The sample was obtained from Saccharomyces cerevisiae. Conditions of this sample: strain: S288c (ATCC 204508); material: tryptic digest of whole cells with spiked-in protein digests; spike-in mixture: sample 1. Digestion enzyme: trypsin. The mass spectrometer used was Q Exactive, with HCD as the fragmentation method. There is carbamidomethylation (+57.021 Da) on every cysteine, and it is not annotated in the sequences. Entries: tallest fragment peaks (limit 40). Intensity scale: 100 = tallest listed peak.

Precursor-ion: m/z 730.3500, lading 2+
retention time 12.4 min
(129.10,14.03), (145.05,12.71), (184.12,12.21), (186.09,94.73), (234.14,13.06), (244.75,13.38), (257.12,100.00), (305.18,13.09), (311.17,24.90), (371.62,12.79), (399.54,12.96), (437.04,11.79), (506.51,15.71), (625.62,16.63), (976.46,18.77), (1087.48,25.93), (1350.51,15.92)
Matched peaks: 234.14: y2 +SK | 305.18: y3 +A | 186.09: b2 +AN | 257.12: b3 +A | 129.10: y1-18 | 1087.48: y11-17
Possible peptides:
  ANAVQNNNGNSAASK (fairly confident)
Modifications: none; Calculated mass: 1458.6811 Da; Precursor mass error: +3.0 ppm; Matched intensity: 61%; Protein's organism: Saccharomyces cerevisiae; Order not shown by the fragments: A1-N2, V4-A12, S14-K15